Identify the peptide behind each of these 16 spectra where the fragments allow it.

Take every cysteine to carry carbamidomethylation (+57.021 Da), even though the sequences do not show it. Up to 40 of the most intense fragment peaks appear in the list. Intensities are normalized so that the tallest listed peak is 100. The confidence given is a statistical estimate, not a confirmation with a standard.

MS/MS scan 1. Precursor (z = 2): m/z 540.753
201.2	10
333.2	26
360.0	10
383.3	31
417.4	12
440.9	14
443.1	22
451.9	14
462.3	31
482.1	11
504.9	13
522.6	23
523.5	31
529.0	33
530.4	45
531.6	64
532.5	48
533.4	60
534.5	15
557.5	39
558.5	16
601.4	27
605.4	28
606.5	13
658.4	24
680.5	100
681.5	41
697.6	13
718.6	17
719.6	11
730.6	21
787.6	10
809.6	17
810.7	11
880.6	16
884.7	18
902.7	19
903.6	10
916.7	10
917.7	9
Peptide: EAAEFAEWK [95%]
Peaks accounted for:
201.2: b2
333.2: y2
383.3: b4-H2O
440.9: y7^2+
462.3: y3
530.4: b5-H2O
531.6: precursor-H2O^2+
533.4: y4
534.5: y4 isotope
601.4: b6-H2O
680.5: y5
681.5: y5 isotope
730.6: b7-H2O
809.6: y6
810.7: y6 isotope
880.6: y7
916.7: b8-H2O

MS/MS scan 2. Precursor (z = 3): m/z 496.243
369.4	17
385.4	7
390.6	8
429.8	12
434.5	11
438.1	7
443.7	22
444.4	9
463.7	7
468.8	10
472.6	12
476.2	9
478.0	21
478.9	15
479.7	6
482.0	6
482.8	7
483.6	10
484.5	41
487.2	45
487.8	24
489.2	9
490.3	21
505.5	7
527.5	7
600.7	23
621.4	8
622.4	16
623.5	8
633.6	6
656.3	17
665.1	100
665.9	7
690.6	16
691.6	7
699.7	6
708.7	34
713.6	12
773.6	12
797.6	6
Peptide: ASETTHGLGQAASEK [70%]
Peaks accounted for:
390.6: b8-H2O^2+
434.5: y4
490.3: b5
505.5: y5
527.5: b11^2+
600.7: y12^2+
633.6: y6
665.1: y13^2+
690.6: y7
691.6: y7 isotope
699.7: y14-H2O^2+
708.7: y14^2+
797.6: b8

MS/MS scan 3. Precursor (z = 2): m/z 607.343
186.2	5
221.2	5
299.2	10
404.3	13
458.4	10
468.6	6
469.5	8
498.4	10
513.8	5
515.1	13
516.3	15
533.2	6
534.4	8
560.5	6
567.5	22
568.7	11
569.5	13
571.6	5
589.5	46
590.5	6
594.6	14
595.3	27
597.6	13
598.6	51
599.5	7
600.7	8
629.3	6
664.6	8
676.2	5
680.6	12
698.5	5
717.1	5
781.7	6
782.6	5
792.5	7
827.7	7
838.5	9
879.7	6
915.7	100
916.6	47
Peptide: no peptide assigned

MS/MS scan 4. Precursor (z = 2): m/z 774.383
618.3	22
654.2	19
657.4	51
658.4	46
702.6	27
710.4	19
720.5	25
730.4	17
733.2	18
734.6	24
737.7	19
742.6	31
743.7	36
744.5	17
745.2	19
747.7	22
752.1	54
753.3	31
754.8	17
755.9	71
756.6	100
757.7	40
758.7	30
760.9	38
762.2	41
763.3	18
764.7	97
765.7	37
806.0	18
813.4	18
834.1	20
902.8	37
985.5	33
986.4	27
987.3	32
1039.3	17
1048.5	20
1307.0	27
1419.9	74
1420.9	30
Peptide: unknown

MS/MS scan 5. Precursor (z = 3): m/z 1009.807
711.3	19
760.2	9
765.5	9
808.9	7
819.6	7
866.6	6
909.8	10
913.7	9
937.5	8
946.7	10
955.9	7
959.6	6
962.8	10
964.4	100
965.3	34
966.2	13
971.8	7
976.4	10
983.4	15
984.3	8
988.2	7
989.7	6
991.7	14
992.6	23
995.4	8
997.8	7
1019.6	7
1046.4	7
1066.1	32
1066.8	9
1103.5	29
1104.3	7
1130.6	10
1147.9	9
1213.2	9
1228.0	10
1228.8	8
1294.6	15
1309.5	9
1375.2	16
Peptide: unknown

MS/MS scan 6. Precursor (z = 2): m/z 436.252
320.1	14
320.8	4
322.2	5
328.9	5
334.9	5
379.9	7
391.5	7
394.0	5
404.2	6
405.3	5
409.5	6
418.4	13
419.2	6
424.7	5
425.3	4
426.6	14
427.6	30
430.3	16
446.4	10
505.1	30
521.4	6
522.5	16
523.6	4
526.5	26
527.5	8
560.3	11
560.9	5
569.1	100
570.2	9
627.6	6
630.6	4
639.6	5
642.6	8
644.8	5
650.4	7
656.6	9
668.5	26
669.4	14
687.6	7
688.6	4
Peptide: no confident match

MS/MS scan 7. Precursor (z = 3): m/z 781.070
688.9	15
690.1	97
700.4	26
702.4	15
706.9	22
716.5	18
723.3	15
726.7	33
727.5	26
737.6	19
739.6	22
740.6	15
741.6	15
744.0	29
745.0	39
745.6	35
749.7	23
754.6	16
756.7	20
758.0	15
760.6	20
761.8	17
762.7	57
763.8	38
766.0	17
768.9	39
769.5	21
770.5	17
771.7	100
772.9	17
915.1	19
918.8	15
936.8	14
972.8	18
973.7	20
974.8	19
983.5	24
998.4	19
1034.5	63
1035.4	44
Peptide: none found

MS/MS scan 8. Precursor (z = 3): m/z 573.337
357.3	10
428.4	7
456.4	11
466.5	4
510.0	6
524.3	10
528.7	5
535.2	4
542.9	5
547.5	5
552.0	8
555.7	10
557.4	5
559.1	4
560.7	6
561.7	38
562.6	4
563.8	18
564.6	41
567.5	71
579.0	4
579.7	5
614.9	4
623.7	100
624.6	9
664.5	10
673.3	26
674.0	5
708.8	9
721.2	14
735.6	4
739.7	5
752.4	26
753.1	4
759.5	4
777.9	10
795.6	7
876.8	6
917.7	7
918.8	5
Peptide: QSSAVAQGLHGIPVLLK [60%]
Peaks accounted for:
524.3: y10^2+
567.5: precursor-H2O^3+
623.7: y12^2+ or b13^2+
673.3: b14^2+ or y13^2+
708.8: y14^2+
752.4: y15^2+
777.9: b16-H2O^2+ or b16-NH3^2+
795.6: y16^2+

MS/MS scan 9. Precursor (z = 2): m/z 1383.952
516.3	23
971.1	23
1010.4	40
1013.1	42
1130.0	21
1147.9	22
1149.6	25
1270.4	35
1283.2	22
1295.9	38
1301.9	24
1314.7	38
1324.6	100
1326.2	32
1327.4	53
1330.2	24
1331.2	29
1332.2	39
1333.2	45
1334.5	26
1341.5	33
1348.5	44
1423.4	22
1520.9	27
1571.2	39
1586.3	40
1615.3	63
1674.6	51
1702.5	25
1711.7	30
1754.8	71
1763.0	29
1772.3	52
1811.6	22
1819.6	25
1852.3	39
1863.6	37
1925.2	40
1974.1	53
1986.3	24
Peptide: no confident match

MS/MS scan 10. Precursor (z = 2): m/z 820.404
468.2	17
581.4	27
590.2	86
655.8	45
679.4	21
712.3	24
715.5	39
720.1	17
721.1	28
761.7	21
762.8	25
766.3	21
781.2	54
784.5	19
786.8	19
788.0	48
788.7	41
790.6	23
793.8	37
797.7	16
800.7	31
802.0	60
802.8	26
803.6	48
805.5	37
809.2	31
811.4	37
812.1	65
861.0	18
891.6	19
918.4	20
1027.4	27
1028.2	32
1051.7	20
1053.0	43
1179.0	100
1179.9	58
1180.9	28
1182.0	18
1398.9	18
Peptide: YDSSKTFVMMKFR [55%]
Peaks accounted for:
581.4: y4 or b5
712.3: y5

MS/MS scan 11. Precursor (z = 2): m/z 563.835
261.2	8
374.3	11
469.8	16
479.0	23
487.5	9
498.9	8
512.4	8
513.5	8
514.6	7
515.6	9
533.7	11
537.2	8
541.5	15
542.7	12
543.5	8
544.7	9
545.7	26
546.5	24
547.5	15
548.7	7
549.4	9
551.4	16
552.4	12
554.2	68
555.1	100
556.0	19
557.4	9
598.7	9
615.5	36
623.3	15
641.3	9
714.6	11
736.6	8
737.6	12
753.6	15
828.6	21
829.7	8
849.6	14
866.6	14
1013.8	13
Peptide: IFLEIHNIK [40%]
Peaks accounted for:
261.2: b2
374.3: y3 or b3
555.1: precursor-H2O^2+
753.6: y6 or b6
849.6: b7-H2O or y7-NH3
866.6: y7
1013.8: y8

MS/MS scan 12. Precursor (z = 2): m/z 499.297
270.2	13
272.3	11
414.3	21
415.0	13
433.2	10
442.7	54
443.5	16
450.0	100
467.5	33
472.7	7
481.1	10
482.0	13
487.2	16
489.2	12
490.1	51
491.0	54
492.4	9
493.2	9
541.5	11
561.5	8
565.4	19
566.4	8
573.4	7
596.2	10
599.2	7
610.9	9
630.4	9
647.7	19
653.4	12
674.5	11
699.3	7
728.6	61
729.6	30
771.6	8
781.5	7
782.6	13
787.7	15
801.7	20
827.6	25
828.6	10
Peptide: VPLM(ox)VGLPR [55%]
Peaks accounted for:
272.3: y2
442.7: y4
450.0: y8^2+
490.1: precursor-H2O^2+
541.5: y5
801.7: y7

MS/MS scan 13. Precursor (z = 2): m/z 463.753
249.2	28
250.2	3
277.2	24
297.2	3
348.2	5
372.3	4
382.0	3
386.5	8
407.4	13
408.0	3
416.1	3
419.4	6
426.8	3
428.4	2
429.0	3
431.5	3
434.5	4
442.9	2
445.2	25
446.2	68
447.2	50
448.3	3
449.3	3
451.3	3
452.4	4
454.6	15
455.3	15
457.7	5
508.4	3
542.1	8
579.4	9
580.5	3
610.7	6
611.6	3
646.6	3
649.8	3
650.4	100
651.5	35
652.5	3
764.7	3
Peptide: YLAATYPK [80%]
Peaks accounted for:
249.2: a2
277.2: b2
348.2: b3
407.4: y3
419.4: b4
454.6: precursor-H2O^2+
508.4: y4
579.4: y5
580.5: y5 isotope
650.4: y6
651.5: y6 isotope

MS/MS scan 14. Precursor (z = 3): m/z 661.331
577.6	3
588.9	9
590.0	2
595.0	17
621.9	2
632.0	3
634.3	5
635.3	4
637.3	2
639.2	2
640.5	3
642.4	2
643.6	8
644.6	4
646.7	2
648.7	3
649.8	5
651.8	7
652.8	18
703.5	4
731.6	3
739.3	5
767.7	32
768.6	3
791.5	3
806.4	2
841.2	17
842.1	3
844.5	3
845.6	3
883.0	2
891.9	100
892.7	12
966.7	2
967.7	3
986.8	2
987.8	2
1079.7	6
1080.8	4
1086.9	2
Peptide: no confident match

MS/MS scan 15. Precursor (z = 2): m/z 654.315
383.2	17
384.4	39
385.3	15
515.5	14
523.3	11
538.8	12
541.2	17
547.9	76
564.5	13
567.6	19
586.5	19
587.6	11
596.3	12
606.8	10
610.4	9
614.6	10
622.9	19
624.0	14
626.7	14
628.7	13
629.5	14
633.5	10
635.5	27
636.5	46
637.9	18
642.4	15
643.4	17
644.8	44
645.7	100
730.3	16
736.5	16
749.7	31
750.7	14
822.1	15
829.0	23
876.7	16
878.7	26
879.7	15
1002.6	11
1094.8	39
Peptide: EDGQEYAQVIR [70%]
Peaks accounted for:
515.5: y4
586.5: y5
645.7: precursor-H2O^2+
749.7: y6
750.7: y6 isotope
878.7: y7
879.7: y7 isotope
1002.6: b9-H2O

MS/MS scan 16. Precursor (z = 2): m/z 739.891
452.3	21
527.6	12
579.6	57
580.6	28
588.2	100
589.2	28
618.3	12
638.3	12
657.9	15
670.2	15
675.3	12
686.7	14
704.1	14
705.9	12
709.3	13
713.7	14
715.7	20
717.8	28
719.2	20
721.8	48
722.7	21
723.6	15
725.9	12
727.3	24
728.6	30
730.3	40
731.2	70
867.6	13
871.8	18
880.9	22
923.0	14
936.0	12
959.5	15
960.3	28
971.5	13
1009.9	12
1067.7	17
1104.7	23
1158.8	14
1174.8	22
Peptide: no confident match

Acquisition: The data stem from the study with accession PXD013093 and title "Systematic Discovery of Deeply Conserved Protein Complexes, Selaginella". Derived from Selaginella moellendorffii. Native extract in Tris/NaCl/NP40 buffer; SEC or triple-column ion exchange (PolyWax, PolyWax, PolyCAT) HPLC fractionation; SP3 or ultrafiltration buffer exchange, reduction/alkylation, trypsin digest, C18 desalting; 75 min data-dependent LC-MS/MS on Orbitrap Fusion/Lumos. Proteins were cut into peptides with trypsin. The instrument used was Orbitrap Fusion Lumos. Fragments were measured at unit resolution, so match them within 0.5 m/z.